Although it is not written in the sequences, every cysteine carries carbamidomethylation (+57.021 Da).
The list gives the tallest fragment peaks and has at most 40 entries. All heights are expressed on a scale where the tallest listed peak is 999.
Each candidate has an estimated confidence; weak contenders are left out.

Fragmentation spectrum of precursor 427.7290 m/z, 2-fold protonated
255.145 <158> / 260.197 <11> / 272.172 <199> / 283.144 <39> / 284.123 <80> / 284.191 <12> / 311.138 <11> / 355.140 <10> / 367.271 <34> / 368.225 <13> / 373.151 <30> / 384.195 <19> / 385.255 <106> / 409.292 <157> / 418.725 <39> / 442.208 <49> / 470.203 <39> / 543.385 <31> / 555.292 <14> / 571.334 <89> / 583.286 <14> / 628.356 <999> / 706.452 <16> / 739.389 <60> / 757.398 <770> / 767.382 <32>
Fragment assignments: 272.172: y2 +PR, 385.255: y3 +I, 571.334: y4 +W, 628.356: y5 +G, 757.398: y6 +E, 284.123: b3 +PEG, 470.203: b4 +W, 583.286: b5 +I, 255.145: y2-NH3, 368.225: y3-NH3, 739.389: y6-H2O, 442.208: a4, 555.292: a5, 418.725: precursor-H2O^2, 355.140: internal EGW-H2O, 373.151: internal EGW
Interpretation: PEGWIPR (confidence 99%)
Molecular formula: C40H59N11O10
Mass error: -1.4 ppm
Bond coverage: 5 of 6
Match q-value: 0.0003
From protein: NADH-quinone oxidoreductase subunit D (nuoD, Q1D8S7)
Residues: 189-195
Species: Myxococcus xanthus
Termini: one end was not made by the enzyme
Residues whose order the peaks leave open: P6-R7

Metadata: Species: Myxococcus xanthus DK 1622. Recorded for this sample: strain: DK1622 background; material: cells. Proteins were cut into peptides with trypsin. How were the spectra acquired? On Orbitrap Exploris 480, using HCD.